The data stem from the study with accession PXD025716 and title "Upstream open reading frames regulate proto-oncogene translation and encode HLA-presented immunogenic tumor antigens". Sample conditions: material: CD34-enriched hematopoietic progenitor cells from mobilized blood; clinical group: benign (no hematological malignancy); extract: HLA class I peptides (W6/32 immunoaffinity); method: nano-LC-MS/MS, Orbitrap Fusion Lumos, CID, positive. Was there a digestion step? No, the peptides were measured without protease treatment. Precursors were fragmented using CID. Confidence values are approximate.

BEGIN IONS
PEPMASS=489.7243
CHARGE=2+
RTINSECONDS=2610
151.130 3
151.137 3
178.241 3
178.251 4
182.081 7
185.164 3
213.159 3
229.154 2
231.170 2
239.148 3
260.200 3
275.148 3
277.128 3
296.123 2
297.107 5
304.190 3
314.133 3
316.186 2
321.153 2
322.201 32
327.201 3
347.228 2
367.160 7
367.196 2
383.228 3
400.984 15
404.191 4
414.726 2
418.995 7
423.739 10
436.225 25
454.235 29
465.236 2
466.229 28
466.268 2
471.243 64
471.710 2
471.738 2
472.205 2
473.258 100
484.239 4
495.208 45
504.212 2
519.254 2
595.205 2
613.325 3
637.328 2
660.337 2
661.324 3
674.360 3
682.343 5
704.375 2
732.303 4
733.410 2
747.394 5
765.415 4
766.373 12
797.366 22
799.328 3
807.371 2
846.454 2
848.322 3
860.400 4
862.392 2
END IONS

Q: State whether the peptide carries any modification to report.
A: Nope.

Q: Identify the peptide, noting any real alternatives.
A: EPSAVPTDY
Certainty: 99%

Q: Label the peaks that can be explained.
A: [(182.081, "y1"), (296.123, "b3-H2O"), (297.107, "y2"), (314.133, "b3"), (367.160, "b4-H2O"), (466.229, "b5-H2O"), (484.239, "b5"), (495.208, "y4"), (682.343, "b7"), (797.366, "b8")]

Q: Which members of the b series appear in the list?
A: b3, b5, b7 and b8.

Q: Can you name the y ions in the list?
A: y1, y2 and y4.

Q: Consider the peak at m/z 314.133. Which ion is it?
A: m/z 314.133 is assigned as b3, that is, the first 3 residues (EPS), charge 1+.

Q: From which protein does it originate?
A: Protein SON (SON, P18583), residues 1222 to 1230.